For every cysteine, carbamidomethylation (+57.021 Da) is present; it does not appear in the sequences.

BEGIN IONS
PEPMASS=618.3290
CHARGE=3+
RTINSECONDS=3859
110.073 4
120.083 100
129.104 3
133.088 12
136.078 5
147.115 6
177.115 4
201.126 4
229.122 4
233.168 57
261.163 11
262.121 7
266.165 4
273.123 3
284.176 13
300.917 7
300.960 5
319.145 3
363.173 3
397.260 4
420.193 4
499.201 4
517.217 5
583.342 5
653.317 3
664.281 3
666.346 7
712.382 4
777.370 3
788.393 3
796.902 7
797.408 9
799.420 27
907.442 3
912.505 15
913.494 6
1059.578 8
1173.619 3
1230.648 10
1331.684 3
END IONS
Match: FLGGFTGNFISEWLHK (confidence 0.99)
Intensity explained: 85%; Backbone bonds with an ion: 12 of 15; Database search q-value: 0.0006; Source protein: Tagatose-6-phosphate kinase (pfkB, A0A7Z8CY49); Taxon: Carnobacterium divergens; Stretches of unproven order: F1-L2, G3-F5
Peak annotations: 110.073 is Imm-H | 120.083 is Imm-F | 129.104 is y1-H2O | 147.115 is y1 | 201.126 is internal IS | 233.168 is a2 | 261.163 is b2 | 262.121 is internal NF | 266.165 is y2-H2O | 273.123 is internal TGN | 284.176 is y2 | 319.145 is internal GNF | 363.173 is internal GGFT | 397.260 is y3 | 420.193 is internal FTGN | 583.342 is y4 | 666.346 is y11(2+) | 712.382 is y5 | 777.370 is b8-NH3 | 788.393 is y14-NH3(2+) | 796.902 is y14(2+) | 797.408 is y14(2+) iso1 | 799.420 is y6 | 912.505 is y7 | 1059.578 is y8 | 1173.619 is y9 | 1230.648 is y10 | 1331.684 is y11

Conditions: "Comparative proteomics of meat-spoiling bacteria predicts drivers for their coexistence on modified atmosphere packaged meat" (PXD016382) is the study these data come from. Sample details: material: bacterial cells; medium: meat simulation medium; time: exponential growth phase. The protein sample was treated with trypsin for digestion. How were the spectra acquired? On Q Exactive HF-X, using HCD.